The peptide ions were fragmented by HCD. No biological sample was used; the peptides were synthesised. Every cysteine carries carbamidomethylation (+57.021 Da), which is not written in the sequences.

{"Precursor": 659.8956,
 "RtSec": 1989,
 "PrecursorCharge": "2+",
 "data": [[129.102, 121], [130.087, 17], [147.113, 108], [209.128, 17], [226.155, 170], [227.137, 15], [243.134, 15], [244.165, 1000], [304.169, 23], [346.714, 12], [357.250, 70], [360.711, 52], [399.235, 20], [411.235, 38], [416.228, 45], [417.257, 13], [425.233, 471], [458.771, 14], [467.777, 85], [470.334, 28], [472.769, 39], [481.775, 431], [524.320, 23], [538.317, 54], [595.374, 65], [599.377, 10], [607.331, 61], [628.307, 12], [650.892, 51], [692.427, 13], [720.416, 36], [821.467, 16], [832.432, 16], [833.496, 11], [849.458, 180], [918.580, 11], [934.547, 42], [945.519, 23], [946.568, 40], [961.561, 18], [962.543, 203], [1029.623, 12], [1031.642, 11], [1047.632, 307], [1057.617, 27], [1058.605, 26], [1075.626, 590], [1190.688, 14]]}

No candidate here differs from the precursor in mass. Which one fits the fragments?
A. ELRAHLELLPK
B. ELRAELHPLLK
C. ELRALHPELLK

A, peptide ELRAHLELLPK.

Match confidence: high
Annotation:
ion	m/z
y1-H2O	129.102
y1-NH3	130.087
y1	147.113
y2-H2O	226.155
y2-NH3	227.137
b2	243.134
y2	244.165
b5++	304.169
y3	357.250
b6++	360.711
b3	399.235
b7-H2O++	416.228
b7++	425.233
y4	470.334
b8-H2O++	472.769
b8++	481.775
b9++	538.317
y10++	595.374
y5	599.377
b5	607.331
prec-H2O++	650.892
b6	720.416
a7	821.467
b7-NH3	832.432
b7	849.458
a8	934.547
b8-NH3	945.519
b8	962.543
a9	1047.632
b9-H2O	1057.617
b9-NH3	1058.605
b9	1075.626